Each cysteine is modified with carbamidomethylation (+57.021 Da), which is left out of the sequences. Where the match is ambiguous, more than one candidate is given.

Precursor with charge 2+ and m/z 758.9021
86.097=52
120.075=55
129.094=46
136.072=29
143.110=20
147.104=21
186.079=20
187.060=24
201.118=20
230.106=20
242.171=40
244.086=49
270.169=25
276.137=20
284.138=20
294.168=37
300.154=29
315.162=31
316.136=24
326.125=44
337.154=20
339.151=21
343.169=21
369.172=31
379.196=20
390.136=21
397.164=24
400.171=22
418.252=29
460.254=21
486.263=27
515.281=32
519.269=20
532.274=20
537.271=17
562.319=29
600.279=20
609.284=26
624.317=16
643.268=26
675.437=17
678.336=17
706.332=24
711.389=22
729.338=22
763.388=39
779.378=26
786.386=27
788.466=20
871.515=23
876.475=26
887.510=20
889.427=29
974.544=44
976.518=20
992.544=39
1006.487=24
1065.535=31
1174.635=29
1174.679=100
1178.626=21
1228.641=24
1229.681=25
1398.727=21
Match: N[Deamidated]AGVSLGEILTQVSK
Est. probability: 0.70
Matched peaks:
L/I immonium: 86.097
b3: 244.086
int(LGE): 300.154
a4: 315.162
b4-NH3: 326.125
b4: 343.169
y5: 562.319
b7: 600.279
b8: 729.338
y7: 788.466
y9: 974.544
y11: 1174.679

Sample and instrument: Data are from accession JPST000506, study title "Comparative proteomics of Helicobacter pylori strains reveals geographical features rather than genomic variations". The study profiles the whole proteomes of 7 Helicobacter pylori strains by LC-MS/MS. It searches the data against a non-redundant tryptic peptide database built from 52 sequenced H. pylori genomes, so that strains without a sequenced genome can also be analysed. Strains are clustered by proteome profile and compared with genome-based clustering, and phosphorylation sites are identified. Recorded for this sample: organism: Helicobacter pylori. Digested with trypsin.